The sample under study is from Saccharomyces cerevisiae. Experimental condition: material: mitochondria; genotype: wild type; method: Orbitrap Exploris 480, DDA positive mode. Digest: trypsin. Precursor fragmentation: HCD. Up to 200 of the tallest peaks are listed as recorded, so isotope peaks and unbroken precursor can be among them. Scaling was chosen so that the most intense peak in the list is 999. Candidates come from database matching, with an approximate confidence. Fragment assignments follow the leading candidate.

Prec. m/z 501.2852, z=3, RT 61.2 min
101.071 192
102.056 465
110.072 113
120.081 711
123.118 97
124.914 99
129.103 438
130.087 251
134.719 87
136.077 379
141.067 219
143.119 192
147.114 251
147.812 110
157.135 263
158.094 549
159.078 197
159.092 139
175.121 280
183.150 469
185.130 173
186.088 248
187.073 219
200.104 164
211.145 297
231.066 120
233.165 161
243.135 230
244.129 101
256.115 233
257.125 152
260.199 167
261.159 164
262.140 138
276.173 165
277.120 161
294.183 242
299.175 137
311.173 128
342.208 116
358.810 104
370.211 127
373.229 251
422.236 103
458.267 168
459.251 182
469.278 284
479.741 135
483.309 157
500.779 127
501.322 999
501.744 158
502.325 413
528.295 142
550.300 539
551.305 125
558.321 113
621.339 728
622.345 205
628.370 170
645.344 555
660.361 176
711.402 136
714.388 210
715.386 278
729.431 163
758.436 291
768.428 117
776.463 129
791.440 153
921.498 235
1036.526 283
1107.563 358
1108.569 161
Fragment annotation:
101.07  Imm-Q
102.06  Imm-E
120.08  Imm-F
129.10  y1-18
130.09  y1-17
147.11  y1
157.14  a2
185.13  b2
200.10  internal AGA
257.13  internal ANA
276.17  y2-18
294.18  y2
299.18  b3
311.17  y6^2
370.21  b4
422.24  y3
469.28  b5
550.30  y5
551.31  y5+i
558.32  y11-17^2
621.34  y6
622.35  y6+i
711.40  b7
768.43  b8
791.44  y8
Candidate peptides: {"IANAVIEGLAGAQFK": "secure"}
Mods: none
Elemental formula: C68H112N18O20
Theoretical neutral mass: 1500.8300 Da
Intensity explained: 36%
Backbone bonds with an ion: 11 of 14
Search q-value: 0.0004
Neutral mass: 1500.834 Da
Specificity: one end was not made by the enzyme
Order not fixed by the main ion series: I1-A2, I6-E7, G11-A12